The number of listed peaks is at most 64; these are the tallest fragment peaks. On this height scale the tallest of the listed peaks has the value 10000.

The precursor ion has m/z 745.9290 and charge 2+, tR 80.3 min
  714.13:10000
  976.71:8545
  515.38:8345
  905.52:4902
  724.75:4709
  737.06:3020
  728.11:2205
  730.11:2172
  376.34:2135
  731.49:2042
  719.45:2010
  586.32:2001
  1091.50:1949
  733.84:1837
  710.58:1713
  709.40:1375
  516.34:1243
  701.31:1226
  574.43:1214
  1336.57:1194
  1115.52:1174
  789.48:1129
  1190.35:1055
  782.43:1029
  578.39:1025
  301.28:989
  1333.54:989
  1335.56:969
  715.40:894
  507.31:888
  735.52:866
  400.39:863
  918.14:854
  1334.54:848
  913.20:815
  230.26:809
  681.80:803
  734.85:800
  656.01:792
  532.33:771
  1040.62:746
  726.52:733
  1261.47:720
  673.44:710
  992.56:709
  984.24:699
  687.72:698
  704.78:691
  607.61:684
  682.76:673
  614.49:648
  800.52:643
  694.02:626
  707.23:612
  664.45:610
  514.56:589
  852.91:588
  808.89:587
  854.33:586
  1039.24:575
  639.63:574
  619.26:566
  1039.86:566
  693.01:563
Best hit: [+229.1629]-AVDAPVMAMK[+229.1629] (prob. 99%)
Elemental formula: C60[13C]8H117N13[15N]2O17S2 | Monoisotopic mass: 1489.8402 Da | Error: +2.2 ppm | Intensity explained: 40% | Cleavages seen: 8 of 9 | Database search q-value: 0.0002 | Precursor neutral mass: 1489.843 Da | Stretches of unproven order: P5-V6
Interpreted peaks: 301.28 (b1), 376.34 (y1), 400.39 (b2), 507.31 (y2), 515.38 (b3), 516.34 (b3 M+1), 578.39 (y3), 586.32 (b4), 709.40 (y4), 737.06 (precursor-H2O^2), 782.43 (b6), 905.52 (y6), 976.71 (y7), 1091.50 (y8), 1115.52 (b9)

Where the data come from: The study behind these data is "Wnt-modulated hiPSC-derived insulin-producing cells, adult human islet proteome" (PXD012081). Origin (species): Homo sapiens. Proteolysis was carried out with trypsin. Instrument = Orbitrap Fusion; fragmentation = CID. The fragment scans are low resolution (about ±0.5 m/z).